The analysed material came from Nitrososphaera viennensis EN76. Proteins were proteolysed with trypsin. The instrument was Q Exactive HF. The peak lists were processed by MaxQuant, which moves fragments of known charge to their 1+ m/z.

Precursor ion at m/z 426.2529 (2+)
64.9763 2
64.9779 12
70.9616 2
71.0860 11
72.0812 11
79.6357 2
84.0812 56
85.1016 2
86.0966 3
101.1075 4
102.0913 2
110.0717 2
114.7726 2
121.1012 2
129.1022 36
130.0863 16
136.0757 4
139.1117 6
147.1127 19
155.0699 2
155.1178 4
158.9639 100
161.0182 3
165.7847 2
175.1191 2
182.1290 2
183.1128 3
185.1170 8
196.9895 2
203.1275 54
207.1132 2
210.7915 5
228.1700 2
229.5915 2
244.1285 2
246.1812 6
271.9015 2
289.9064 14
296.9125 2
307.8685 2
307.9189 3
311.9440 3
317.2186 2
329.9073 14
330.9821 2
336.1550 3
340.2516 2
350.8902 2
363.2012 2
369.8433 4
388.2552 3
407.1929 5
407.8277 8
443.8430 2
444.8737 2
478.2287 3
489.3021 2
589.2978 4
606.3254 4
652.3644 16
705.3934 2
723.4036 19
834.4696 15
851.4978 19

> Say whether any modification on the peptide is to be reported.
No, there is none to report.

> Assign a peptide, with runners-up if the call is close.
KAYTAAVK
How sure: secure, 99%

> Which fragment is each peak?
72.0812 = V immonium | 84.0812 = K-NH3 immonium | 101.1075 = a1 | 129.1022 = y1-H2O | 130.0863 = y1-NH3 | 136.0757 = Y immonium | 147.1127 = y1 | 182.1290 = b2-H2O | 183.1128 = b2-NH3 | 228.1700 = y2-H2O | 244.1285 = internal TAA | 246.1812 = y2 | 317.2186 = y3 | 336.1550 = internal AYT | 363.2012 = b3 | 388.2552 = y4 | 407.1929 = internal AYTA | 489.3021 = y5 | 589.2978 = b6-NH3 | 606.3254 = b6 | 652.3644 = y6 | 705.3934 = b7 | 723.4036 = y7 | 851.4978 = precursor

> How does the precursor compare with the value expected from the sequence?
Calculated m/z 426.2529 implies an error of 0.0 ppm.

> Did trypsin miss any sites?
The chain stayed uncut after K1, which makes 1.

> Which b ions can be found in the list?
b3, b6 and b7.

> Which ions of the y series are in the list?
y1, y2, y3, y4, y5, y6 and y7.